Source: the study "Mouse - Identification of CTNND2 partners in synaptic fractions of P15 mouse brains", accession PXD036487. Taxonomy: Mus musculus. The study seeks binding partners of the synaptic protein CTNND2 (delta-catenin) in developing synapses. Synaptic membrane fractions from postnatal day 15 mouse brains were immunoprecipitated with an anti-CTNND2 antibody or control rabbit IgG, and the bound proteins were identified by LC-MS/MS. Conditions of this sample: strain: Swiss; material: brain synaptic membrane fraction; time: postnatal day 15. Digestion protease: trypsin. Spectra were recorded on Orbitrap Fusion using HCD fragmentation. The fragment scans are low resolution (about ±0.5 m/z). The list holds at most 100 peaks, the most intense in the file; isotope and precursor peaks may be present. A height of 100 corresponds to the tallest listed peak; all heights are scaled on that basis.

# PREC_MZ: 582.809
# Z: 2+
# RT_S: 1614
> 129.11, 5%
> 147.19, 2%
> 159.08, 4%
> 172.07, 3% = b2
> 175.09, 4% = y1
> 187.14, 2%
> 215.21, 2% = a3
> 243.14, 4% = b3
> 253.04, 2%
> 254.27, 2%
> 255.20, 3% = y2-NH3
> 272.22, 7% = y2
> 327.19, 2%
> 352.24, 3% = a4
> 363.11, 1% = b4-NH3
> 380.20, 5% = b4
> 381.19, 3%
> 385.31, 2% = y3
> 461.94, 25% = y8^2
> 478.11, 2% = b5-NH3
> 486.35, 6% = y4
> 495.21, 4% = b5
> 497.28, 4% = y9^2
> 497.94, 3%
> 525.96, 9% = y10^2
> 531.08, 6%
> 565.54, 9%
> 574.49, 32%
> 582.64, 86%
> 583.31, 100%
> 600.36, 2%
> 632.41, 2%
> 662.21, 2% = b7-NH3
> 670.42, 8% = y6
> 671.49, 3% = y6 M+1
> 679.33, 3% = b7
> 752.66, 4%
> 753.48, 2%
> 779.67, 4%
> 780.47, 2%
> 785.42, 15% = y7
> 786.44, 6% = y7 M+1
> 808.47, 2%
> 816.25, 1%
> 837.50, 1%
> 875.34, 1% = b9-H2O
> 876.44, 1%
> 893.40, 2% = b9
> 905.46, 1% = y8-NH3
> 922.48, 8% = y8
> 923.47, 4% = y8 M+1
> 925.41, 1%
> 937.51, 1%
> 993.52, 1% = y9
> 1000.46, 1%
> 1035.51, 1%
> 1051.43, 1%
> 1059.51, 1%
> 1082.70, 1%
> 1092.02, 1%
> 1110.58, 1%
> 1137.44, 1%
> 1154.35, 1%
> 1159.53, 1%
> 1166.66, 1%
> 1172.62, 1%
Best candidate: NGAHDAITIPR - 99%
Modified residues: none; Calculated mass: 1163.6047 Da; Matched intensity: 33%; Backbone bonds with an ion: 9 of 10; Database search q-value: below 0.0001; From protein: E3 ubiquitin-protein ligase HECW1 (Hecw1, Q8K4P8); Position in protein: 55-65; Protein's organism: Mus musculus; Precursor neutral mass: 1163.603 Da